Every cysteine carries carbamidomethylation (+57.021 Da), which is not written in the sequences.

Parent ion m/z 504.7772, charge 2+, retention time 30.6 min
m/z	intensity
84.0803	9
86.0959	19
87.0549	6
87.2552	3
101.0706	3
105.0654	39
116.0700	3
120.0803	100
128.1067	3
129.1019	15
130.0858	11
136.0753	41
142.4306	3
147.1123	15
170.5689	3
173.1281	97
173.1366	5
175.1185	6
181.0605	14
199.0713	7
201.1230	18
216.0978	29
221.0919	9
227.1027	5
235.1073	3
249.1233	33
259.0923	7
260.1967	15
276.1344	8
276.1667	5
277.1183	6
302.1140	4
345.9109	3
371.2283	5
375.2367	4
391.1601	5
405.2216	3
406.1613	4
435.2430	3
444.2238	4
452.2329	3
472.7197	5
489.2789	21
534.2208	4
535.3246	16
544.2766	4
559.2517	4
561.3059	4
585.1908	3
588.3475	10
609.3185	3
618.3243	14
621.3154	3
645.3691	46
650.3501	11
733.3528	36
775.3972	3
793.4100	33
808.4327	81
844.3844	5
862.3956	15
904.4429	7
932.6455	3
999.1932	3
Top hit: SIYGVNVTR [0.99]
Modifications: none; Chemical formula: C44H73N13O14; Calculated monoisotopic mass: 1007.5400 Da; Mass error: -0.1 ppm; Matched intensity: 39%; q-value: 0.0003; Observed mass: 1007.540 Da; Residues whose order the peaks leave open: S1-I2
Fragment annotation: 86.0959 imm(L/I), 87.0549 imm(N), 136.0753 imm(Y), 173.1281 a2, 175.1185 y1, 201.1230 b2, 276.1667 y2, 375.2367 y3, 489.2789 y4, 588.3475 y5, 645.3691 y6, 808.4327 y7

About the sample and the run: Taxon: Prevotella intermedia ATCC 25611 = DSM 20706. Sample conditions: strain: ATCC 25611; medium: brain-heart infusion and tryptic soy broth with hemin, vitamin K and cysteine; time: 24 h growth. The proteins were cleaved with trypsin. Instrument used: Orbitrap Fusion Lumos.